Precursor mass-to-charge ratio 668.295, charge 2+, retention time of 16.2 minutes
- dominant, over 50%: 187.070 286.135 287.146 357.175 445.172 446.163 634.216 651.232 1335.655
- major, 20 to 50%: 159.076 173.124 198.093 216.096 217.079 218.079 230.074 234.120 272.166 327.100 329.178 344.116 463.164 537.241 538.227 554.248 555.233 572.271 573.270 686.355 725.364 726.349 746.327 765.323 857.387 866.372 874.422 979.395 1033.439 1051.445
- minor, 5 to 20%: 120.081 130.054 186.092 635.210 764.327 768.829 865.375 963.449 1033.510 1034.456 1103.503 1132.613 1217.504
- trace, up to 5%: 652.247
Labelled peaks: 651.232 (y7) | 764.327 (y8 +L) | 865.375 (y9 +T) | 187.070 (b2 +DA) | 286.135 (b3 +V) | 357.175 (b4 +A) | 572.271 (b6 +NT) | 216.096 (y2-H2O) | 217.079 (y2-NH3) | 445.172 (y5-H2O) | 634.216 (y7-NH3) | 746.327 (y8-H2O) | 1033.439 (y11-NH3) | 554.248 (b6-H2O) | 555.233 (b6-NH3) | 159.076 (a2) | 329.178 (a4) | 230.074 (internal-DN) | 344.116 (internal-GGDN)
What it could be:
1. DAVANTLGMGGDNT [probable]
Modifications: none
Molecular formula: C52H86N16O23S
Calculated monoisotopic mass: 1334.5772 Da
Bonds covered: 6 of 13
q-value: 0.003
Observed mass: 1334.575 Da

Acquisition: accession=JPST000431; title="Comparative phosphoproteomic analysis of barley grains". Conditions of this sample: organism: Hordeum vulgare; material: seed embryo; extract: phosphopeptide enrichment (HAMMOC). Proteolysis: trypsin. Source instrument: TripleTOF 5600.